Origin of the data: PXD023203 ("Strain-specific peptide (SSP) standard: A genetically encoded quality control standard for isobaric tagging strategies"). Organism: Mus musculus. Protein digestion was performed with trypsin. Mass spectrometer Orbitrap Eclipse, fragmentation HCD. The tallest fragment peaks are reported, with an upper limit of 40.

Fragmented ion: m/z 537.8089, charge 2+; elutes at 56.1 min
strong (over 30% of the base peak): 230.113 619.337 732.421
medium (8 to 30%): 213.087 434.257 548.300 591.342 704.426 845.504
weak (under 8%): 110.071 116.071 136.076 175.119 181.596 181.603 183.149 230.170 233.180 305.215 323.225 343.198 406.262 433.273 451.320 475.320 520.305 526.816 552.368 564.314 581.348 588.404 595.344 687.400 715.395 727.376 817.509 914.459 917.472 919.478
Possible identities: {"[TMTpro]-ENALLPN": "very strong, 98%"}
Molecular formula: C41[13C]7H80N10[15N]2O15; Mass error: -0.9 ppm; Matched intensity: 87%; Species: Mus musculus; Precursor neutral mass: 1073.603 Da; Stretches of unproven order: P6-N7
Identified fragments: y2-NH3 (213.087), y2 (230.113), whole tag (305.215), y3 (343.198), a1 (406.262), b1 (434.257), a2 (520.305), b2 (548.300), a3 (591.342), b3 (619.337), a4 (704.426), b4-NH3 (715.395), b4 (732.421), a5 (817.509), b5 (845.504)